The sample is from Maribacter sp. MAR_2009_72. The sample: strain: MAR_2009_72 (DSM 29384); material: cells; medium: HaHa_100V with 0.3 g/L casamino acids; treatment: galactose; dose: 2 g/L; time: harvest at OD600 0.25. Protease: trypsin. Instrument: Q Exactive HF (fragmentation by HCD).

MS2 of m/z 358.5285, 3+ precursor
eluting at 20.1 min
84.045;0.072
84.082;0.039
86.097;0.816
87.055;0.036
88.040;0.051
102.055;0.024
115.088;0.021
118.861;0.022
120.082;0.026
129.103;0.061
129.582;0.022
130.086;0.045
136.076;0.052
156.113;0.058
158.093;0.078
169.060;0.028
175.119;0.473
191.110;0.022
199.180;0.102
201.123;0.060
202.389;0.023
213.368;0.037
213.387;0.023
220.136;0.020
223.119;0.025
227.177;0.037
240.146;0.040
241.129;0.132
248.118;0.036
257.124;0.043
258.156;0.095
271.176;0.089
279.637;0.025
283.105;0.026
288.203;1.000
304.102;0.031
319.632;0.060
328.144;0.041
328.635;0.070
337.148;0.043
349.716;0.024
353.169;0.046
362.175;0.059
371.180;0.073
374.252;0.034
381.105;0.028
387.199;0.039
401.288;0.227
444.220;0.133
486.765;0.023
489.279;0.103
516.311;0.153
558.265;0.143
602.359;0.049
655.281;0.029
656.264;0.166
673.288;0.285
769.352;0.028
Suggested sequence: TREGNDLLR (secure, 99%)
Bond coverage: 8 of 8; Measured neutral mass: 1072.564 Da; Residues the ladder does not order: none
Fragment ions: 175.119 is y1+; 288.203 is y2+; 401.288 is y3+; 516.311 is y4+; 486.765 is y8++; 258.156 is b2+; 129.582 is b2++; 387.199 is b3+; 444.220 is b4+; 558.265 is b5+; 279.637 is b5++; 673.288 is b6+; 337.148 is b6++; 158.093 is y1-NH3+; 271.176 is y2-NH3+; 240.146 is b2-H2O+; 241.129 is b2-NH3+; 655.281 is b6-H2O+; 656.264 is b6-NH3+; 328.144 is b6-H2O++; 328.635 is b6-NH3++; 769.352 is b7-NH3+; 199.180 is LL-CO internal; 227.177 is LL internal; 84.045 is Imm-E-H2O; 86.097 is Imm-L/I; 87.055 is Imm-N; 88.040 is Imm-D; 102.055 is Imm-E